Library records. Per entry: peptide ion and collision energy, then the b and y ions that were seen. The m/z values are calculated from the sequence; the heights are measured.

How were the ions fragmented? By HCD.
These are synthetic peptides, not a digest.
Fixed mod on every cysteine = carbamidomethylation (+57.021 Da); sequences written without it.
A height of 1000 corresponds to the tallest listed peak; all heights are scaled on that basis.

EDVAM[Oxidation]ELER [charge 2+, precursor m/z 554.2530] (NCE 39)
(175.119 822) [y1]
(245.077 1000) [b2]
(304.162 355) [y2]
(344.145 111) [b3]
(347.165 89) [y5++]
(382.684 44) [y6++]
(417.246 600) [y3]
(546.288 956) [y4]
(693.324 422) [y5]
(764.361 600) [y6]
(863.429 67) [y7]

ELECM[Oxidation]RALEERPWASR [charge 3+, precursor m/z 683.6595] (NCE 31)
(175.119 344) [y1]
(243.134 141) [b2]
(262.151 31) [y2]
(308.664 62) [y5++]
(333.188 31) [y3]
(386.714 156) [y6++]
(451.236 1000) [y7++]
(515.757 47) [y8++]
(519.267 62) [y4]
(572.299 62) [y9++]
(607.817 141) [y10++]
(616.320 453) [y5]
(639.279 78) [b10++]
(717.329 78) [b11++]
(937.930 47) [b15++]
(1148.507 62) [b9]

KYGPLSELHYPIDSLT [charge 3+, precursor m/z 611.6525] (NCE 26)
(120.066 610) [y1]
(233.150 60) [y2]
(292.166 20) [b2]
(513.274 90) [b9++]
(559.324 10) [b5]
(594.806 170) [b10++]
(643.332 70) [b11++]
(699.874 190) [b12++]
(757.388 440) [b13++]
(775.398 30) [b7]
(800.904 1000) [b14++]
(857.446 450) [b15++]
(888.483 20) [b8]
(1025.542 30) [b9]
(1188.605 80) [b10]

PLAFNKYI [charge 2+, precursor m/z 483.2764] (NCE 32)
(132.102 160) [y1]
(211.144 1000) [b2]
(282.181 520) [b3]
(295.165 360) [y2]
(336.197 20) [b6++]
(378.208 30) [y6++]
(417.729 160) [b7++]
(423.260 260) [y3]
(429.250 160) [b4]
(537.303 130) [y4]
(543.293 120) [b5]
(671.388 270) [b6]
(684.372 150) [y5]
(755.409 480) [y6]
(834.451 80) [b7]
(868.493 230) [y7]